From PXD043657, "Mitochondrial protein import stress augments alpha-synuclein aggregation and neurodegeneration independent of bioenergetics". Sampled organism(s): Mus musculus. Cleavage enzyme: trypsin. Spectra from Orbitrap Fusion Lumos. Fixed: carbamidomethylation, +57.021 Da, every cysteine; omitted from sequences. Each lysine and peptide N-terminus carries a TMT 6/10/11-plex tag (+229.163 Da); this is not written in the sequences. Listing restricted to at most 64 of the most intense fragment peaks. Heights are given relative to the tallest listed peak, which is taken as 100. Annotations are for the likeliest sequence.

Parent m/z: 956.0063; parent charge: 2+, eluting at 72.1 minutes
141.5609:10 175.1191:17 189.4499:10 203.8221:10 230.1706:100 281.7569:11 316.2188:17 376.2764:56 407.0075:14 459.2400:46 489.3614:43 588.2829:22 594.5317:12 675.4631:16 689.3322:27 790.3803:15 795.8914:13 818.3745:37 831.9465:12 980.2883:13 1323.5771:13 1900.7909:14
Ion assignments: 230.17 (intact tag), 316.22 (a1+), 376.28 (y1+), 459.24 (b2+), 489.36 (y2+), 588.28 (b3+), 675.46 (y4+), 689.33 (b4+), 790.38 (a5+), 818.37 (b5+), 1323.58 (b10+)
Shortlist:
1) NDETESTETSVLK, probability 99%
Mods: only the fixed ones | Elemental formula: C74[13C]8H137N17[15N]2O32 | Monoisotopic mass: 1909.9886 Da | Intensity explained: 74% | Bonds covered: 8 of 12 | Protein's organism: Mus musculus | Precursor neutral mass: 1909.998 Da | Residues the ladder does not order: N1-D2, S6-T9